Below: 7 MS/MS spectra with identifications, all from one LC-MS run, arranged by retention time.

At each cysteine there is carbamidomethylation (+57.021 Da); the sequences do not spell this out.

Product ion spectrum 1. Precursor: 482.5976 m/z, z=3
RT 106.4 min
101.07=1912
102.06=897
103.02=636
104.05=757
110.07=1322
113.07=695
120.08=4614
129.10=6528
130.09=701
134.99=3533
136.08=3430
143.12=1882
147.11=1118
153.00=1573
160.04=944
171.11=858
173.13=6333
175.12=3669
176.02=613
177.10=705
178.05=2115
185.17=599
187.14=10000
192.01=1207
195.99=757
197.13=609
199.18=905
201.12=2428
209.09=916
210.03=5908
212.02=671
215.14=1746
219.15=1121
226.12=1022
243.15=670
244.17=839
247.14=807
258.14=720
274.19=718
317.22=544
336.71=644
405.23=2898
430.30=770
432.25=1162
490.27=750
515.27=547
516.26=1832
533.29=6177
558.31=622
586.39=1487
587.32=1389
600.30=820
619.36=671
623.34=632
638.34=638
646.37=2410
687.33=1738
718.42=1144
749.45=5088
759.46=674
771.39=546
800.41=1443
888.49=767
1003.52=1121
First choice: TVNKDELLQMVR
How sure: 0.99
Assignments:
101.07=1912 "imm. Q"
102.06=897 "imm. E"
103.02=636 "?"
104.05=757 "imm. M"
110.07=1322 "?"
113.07=695 "?"
120.08=4614 "?"
129.10=6528 "?"
130.09=701 "?"
134.99=3533 "?"
136.08=3430 "?"
143.12=1882 "?"
147.11=1118 "?"
153.00=1573 "?"
160.04=944 "?"
171.11=858 "?"
173.13=6333 "a2"
175.12=3669 "y1"
176.02=613 "?"
177.10=705 "?"
178.05=2115 "?"
185.17=599 "?"
187.14=10000 "?"
192.01=1207 "?"
195.99=757 "?"
197.13=609 "?"
199.18=905 "?"
201.12=2428 "b2"
209.09=916 "?"
210.03=5908 "?"
212.02=671 "?"
215.14=1746 "?"
219.15=1121 "?"
226.12=1022 "?"
243.15=670 "?"
244.17=839 "?"
247.14=807 "?"
258.14=720 "?"
274.19=718 "y2"
317.22=544 "?"
336.71=644 "?"
405.23=2898 "y3"
430.30=770 "?"
432.25=1162 "?"
490.27=750 "?"
515.27=547 "?"
516.26=1832 "y4-17"
533.29=6177 "y4"
558.31=622 "?"
586.39=1487 "?"
587.32=1389 "?"
600.30=820 "?"
619.36=671 "?"
623.34=632 "y10^2"
638.34=638 "?"
646.37=2410 "y5"
687.33=1738 "b6"
718.42=1144 "?"
749.45=5088 "?"
759.46=674 "y6"
771.39=546 "?"
800.41=1443 "b7"
888.49=767 "y7"
1003.52=1121 "y8"

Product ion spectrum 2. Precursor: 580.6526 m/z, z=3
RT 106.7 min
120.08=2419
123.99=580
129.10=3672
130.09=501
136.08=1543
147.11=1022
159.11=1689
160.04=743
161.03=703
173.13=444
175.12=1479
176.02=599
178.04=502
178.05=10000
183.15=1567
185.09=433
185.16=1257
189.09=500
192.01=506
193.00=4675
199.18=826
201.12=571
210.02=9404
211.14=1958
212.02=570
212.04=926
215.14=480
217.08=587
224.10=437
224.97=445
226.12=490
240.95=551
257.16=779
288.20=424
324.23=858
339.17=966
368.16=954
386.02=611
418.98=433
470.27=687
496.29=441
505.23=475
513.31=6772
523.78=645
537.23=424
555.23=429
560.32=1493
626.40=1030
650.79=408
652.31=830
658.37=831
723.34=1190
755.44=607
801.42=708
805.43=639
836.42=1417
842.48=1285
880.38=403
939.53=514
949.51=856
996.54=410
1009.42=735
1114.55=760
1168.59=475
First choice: NKGFLPSGPSEIPIQR
How sure: 0.98
Assignments:
120.08=2419 "imm. F"
123.99=580 "?"
129.10=3672 "?"
130.09=501 "?"
136.08=1543 "?"
147.11=1022 "?"
159.11=1689 "?"
160.04=743 "?"
161.03=703 "?"
173.13=444 "?"
175.12=1479 "y1"
176.02=599 "?"
178.04=502 "?"
178.05=10000 "?"
183.15=1567 "?"
185.09=433 "?"
185.16=1257 "?"
189.09=500 "?"
192.01=506 "?"
193.00=4675 "?"
199.18=826 "?"
201.12=571 "?"
210.02=9404 "?"
211.14=1958 "?"
212.02=570 "?"
212.04=926 "?"
215.14=480 "?"
217.08=587 "?"
224.10=437 "?"
224.97=445 "?"
226.12=490 "b2-17"
240.95=551 "?"
257.16=779 "y4^2"
288.20=424 "?"
324.23=858 "IPI internal"
339.17=966 "PSGP internal"
368.16=954 "?"
386.02=611 "?"
418.98=433 "?"
470.27=687 "y8^2"
496.29=441 "y4-17"
505.23=475 "?"
513.31=6772 "y4"
523.78=645 "?"
537.23=424 "?"
555.23=429 "?"
560.32=1493 "b5"
626.40=1030 "y5"
650.79=408 "?"
652.31=830 "?"
658.37=831 "?"
723.34=1190 "?"
755.44=607 "y6"
801.42=708 "b8"
805.43=639 "?"
836.42=1417 "?"
842.48=1285 "y7"
880.38=403 "?"
939.53=514 "y8"
949.51=856 "?"
996.54=410 "y9"
1009.42=735 "?"
1114.55=760 "b11"
1168.59=475 "?"

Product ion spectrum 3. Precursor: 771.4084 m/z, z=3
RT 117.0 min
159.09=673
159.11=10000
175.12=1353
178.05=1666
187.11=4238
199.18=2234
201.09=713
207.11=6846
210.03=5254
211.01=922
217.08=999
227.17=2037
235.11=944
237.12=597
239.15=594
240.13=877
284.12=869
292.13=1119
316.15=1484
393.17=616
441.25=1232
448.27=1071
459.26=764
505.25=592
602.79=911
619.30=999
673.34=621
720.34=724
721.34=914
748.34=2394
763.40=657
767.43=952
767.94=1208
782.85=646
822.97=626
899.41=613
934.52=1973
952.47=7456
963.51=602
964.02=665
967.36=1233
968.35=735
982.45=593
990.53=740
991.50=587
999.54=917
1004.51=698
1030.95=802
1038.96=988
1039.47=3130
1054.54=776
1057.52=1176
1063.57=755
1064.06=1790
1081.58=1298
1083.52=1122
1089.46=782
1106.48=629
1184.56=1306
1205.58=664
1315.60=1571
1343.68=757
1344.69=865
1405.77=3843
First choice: SVEATYQKPNIFSNTAITSLK
How sure: 0.90
Assignments:
159.09=673 "?"
159.11=10000 "a2"
175.12=1353 "?"
178.05=1666 "?"
187.11=4238 "b2"
199.18=2234 "?"
201.09=713 "?"
207.11=6846 "?"
210.03=5254 "?"
211.01=922 "?"
217.08=999 "?"
227.17=2037 "?"
235.11=944 "?"
237.12=597 "?"
239.15=594 "?"
240.13=877 "?"
284.12=869 "?"
292.13=1119 "?"
316.15=1484 "b3"
393.17=616 "TYQ internal"
441.25=1232 "?"
448.27=1071 "y4"
459.26=764 "?"
505.25=592 "?"
602.79=911 "?"
619.30=999 "?"
673.34=621 "?"
720.34=724 "?"
721.34=914 "?"
748.34=2394 "?"
763.40=657 "?"
767.43=952 "y14^2"
767.94=1208 "y14^2 isotope"
782.85=646 "?"
822.97=626 "?"
899.41=613 "?"
934.52=1973 "y9"
952.47=7456 "?"
963.51=602 "y17^2"
964.02=665 "?"
967.36=1233 "?"
968.35=735 "?"
982.45=593 "?"
990.53=740 "y18-17^2"
991.50=587 "?"
999.54=917 "?"
1004.51=698 "b9"
1030.95=802 "?"
1038.96=988 "?"
1039.47=3130 "?"
1054.54=776 "y19-18^2"
1057.52=1176 "?"
1063.57=755 "y19^2"
1064.06=1790 "y19^2 isotope"
1081.58=1298 "y10"
1083.52=1122 "?"
1089.46=782 "?"
1106.48=629 "?"
1184.56=1306 "?"
1205.58=664 "?"
1315.60=1571 "?"
1343.68=757 "?"
1344.69=865 "?"
1405.77=3843 "y13"

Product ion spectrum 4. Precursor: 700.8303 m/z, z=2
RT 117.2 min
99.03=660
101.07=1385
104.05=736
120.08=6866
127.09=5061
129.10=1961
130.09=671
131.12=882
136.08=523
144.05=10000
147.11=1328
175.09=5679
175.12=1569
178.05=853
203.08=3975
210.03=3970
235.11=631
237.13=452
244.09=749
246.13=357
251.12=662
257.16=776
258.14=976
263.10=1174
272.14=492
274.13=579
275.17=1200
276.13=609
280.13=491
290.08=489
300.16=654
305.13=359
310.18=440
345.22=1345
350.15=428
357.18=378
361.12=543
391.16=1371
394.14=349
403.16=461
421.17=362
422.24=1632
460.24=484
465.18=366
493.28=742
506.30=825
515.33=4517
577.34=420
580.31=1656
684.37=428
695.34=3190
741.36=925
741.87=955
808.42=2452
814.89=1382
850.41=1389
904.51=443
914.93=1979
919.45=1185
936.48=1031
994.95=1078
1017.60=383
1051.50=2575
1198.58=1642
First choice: AMFDQIDSAFQK
How sure: 0.99
Assignments:
99.03=660 "?"
101.07=1385 "imm. Q"
104.05=736 "imm. M"
120.08=6866 "imm. F"
127.09=5061 "?"
129.10=1961 "y1-18"
130.09=671 "y1-17"
131.12=882 "?"
136.08=523 "?"
144.05=10000 "?"
147.11=1328 "y1"
175.09=5679 "a2"
175.12=1569 "?"
178.05=853 "?"
203.08=3975 "b2"
210.03=3970 "?"
235.11=631 "FD-28 internal"
237.13=452 "?"
244.09=749 "DQ internal"
246.13=357 "?"
251.12=662 "?"
257.16=776 "y2-18"
258.14=976 "y2-17"
263.10=1174 "FD internal"
272.14=492 "?"
274.13=579 "?"
275.17=1200 "y2"
276.13=609 "FQ internal"
280.13=491 "?"
290.08=489 "?"
300.16=654 "?"
305.13=359 "?"
310.18=440 "?"
345.22=1345 "?"
350.15=428 "b3"
357.18=378 "DQI internal"
361.12=543 "?"
391.16=1371 "FDQ internal"
394.14=349 "MFD internal"
403.16=461 "?"
421.17=362 "DSAF internal"
422.24=1632 "y3"
460.24=484 "?"
465.18=366 "b4"
493.28=742 "y4"
506.30=825 "?"
515.33=4517 "?"
577.34=420 "?"
580.31=1656 "y5"
684.37=428 "?"
695.34=3190 "y6"
741.36=925 "?"
741.87=955 "?"
808.42=2452 "y7"
814.89=1382 "?"
850.41=1389 "?"
904.51=443 "?"
914.93=1979 "?"
919.45=1185 "y8-17"
936.48=1031 "y8"
994.95=1078 "?"
1017.60=383 "?"
1051.50=2575 "y9"
1198.58=1642 "y10"

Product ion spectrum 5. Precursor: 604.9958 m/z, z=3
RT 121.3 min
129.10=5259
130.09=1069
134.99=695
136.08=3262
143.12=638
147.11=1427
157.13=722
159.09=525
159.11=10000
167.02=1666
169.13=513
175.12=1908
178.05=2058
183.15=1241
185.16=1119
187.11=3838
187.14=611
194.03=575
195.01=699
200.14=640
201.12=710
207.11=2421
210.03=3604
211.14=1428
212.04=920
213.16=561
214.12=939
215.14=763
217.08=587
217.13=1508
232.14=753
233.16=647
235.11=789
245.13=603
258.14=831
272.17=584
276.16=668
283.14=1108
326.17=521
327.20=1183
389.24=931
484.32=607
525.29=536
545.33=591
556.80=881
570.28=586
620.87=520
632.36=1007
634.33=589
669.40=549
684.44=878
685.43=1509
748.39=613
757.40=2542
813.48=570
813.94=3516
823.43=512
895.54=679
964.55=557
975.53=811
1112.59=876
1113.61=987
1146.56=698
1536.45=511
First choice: SVISDAKHETLSGVLEK
How sure: 0.99
Assignments:
129.10=5259 "y1-18"
130.09=1069 "y1-17"
134.99=695 "?"
136.08=3262 "?"
143.12=638 "?"
147.11=1427 "y1"
157.13=722 "?"
159.09=525 "?"
159.11=10000 "a2"
167.02=1666 "?"
169.13=513 "?"
175.12=1908 "?"
178.05=2058 "?"
183.15=1241 "?"
185.16=1119 "?"
187.11=3838 "b2"
187.14=611 "?"
194.03=575 "?"
195.01=699 "?"
200.14=640 "?"
201.12=710 "?"
207.11=2421 "?"
210.03=3604 "?"
211.14=1428 "?"
212.04=920 "?"
213.16=561 "?"
214.12=939 "?"
215.14=763 "?"
217.08=587 "?"
217.13=1508 "?"
232.14=753 "?"
233.16=647 "?"
235.11=789 "?"
245.13=603 "?"
258.14=831 "y2-18"
272.17=584 "?"
276.16=668 "y2"
283.14=1108 "?"
326.17=521 "?"
327.20=1183 "?"
389.24=931 "y3"
484.32=607 "?"
525.29=536 "?"
545.33=591 "y5"
556.80=881 "y10^2"
570.28=586 "?"
620.87=520 "?"
632.36=1007 "y6"
634.33=589 "?"
669.40=549 "?"
684.44=878 "?"
685.43=1509 "?"
748.39=613 "y14-18^2"
757.40=2542 "y14^2"
813.48=570 "?"
813.94=3516 "y15^2"
823.43=512 "?"
895.54=679 "?"
964.55=557 "?"
975.53=811 "y9"
1112.59=876 "y10"
1113.61=987 "?"
1146.56=698 "?"
1536.45=511 "?"

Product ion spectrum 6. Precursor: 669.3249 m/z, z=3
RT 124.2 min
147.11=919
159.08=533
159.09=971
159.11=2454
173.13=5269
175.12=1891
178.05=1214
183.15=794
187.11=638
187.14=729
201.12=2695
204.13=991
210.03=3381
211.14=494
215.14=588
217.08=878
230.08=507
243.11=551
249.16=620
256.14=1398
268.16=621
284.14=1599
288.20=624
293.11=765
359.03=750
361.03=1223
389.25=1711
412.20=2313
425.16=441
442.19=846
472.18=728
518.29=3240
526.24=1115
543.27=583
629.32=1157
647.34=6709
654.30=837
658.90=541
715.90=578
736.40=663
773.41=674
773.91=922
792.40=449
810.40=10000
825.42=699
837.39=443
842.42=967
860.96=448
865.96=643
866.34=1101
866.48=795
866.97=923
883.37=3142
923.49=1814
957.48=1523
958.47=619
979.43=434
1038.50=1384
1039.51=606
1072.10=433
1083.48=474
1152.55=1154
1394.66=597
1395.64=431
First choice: SLPWQNQNDLYEETLR
How sure: 0.99
Assignments:
147.11=919 "?"
159.08=533 "?"
159.09=971 "imm. W"
159.11=2454 "?"
173.13=5269 "a2"
175.12=1891 "y1"
178.05=1214 "?"
183.15=794 "LP-28 internal"
187.11=638 "?"
187.14=729 "TL-28 internal"
201.12=2695 "b2"
204.13=991 "?"
210.03=3381 "?"
211.14=494 "LP internal"
215.14=588 "TL internal"
217.08=878 "?"
230.08=507 "ND internal"
243.11=551 "QN internal"
249.16=620 "?"
256.14=1398 "PW-28 internal"
268.16=621 "?"
284.14=1599 "PW internal"
288.20=624 "y2"
293.11=765 "YE internal"
359.03=750 "?"
361.03=1223 "?"
389.25=1711 "y3"
412.20=2313 "PWQ internal"
425.16=441 "?"
442.19=846 "?"
472.18=728 "NQND internal"
518.29=3240 "y4"
526.24=1115 "PWQN internal"
543.27=583 "?"
629.32=1157 "y5-18"
647.34=6709 "y5"
654.30=837 "PWQNQ internal"
658.90=541 "?"
715.90=578 "?"
736.40=663 "?"
773.41=674 "?"
773.91=922 "?"
792.40=449 "y6-18"
810.40=10000 "y6"
825.42=699 "?"
837.39=443 "b7-17"
842.42=967 "?"
860.96=448 "?"
865.96=643 "?"
866.34=1101 "?"
866.48=795 "?"
866.97=923 "?"
883.37=3142 "?"
923.49=1814 "y7"
957.48=1523 "?"
958.47=619 "?"
979.43=434 "?"
1038.50=1384 "?"
1039.51=606 "?"
1072.10=433 "?"
1083.48=474 "b9"
1152.55=1154 "y9"
1394.66=597 "y11"
1395.64=431 "?"

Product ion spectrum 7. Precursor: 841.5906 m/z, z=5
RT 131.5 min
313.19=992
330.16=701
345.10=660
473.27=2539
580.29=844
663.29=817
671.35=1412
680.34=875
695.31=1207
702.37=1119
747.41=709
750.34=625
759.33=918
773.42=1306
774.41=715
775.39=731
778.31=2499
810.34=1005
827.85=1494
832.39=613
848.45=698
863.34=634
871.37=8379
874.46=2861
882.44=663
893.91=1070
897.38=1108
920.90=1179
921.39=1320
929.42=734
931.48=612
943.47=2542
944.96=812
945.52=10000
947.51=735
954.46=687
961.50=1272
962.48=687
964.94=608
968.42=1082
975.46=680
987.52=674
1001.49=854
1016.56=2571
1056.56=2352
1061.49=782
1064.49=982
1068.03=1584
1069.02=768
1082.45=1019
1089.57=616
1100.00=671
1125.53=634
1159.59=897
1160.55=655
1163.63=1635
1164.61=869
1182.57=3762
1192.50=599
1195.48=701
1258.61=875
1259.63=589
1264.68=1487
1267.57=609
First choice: KLENLESEILEQQHAGSIDNDVSVDDDKNASDYCQPK
How sure: 0.90
Assignments:
313.19=992 "?"
330.16=701 "LES internal"
345.10=660 "?"
473.27=2539 "?"
580.29=844 "?"
663.29=817 "y11^2"
671.35=1412 "?"
680.34=875 "?"
695.31=1207 "y5"
702.37=1119 "?"
747.41=709 "?"
750.34=625 "?"
759.33=918 "?"
773.42=1306 "?"
774.41=715 "?"
775.39=731 "?"
778.31=2499 "y13^2"
810.34=1005 "y6"
827.85=1494 "y14^2"
832.39=613 "?"
848.45=698 "?"
863.34=634 "?"
871.37=8379 "y15^2"
874.46=2861 "?"
882.44=663 "?"
893.91=1070 "?"
897.38=1108 "y7"
920.90=1179 "y16^2"
921.39=1320 "?"
929.42=734 "?"
931.48=612 "?"
943.47=2542 "b8"
944.96=812 "b17-18^2"
945.52=10000 "?"
947.51=735 "?"
954.46=687 "?"
961.50=1272 "?"
962.48=687 "?"
964.94=608 "?"
968.42=1082 "y8"
975.46=680 "?"
987.52=674 "?"
1001.49=854 "?"
1016.56=2571 "?"
1056.56=2352 "b9"
1061.49=782 "?"
1064.49=982 "?"
1068.03=1584 "b19^2"
1069.02=768 "?"
1082.45=1019 "y9"
1089.57=616 "?"
1100.00=671 "?"
1125.53=634 "?"
1159.59=897 "?"
1160.55=655 "?"
1163.63=1635 "?"
1164.61=869 "?"
1182.57=3762 "b21^2"
1192.50=599 "?"
1195.48=701 "?"
1258.61=875 "?"
1259.63=589 "?"
1264.68=1487 "?"
1267.57=609 "?"

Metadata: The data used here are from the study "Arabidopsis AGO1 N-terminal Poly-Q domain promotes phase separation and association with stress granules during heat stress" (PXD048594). Sample origin: Arabidopsis thaliana. Experimental condition: material: seedlings, GFP immunoprecipitate. The protein sample was treated with trypsin for digestion. What were the spectra measured on? Q Exactive Plus.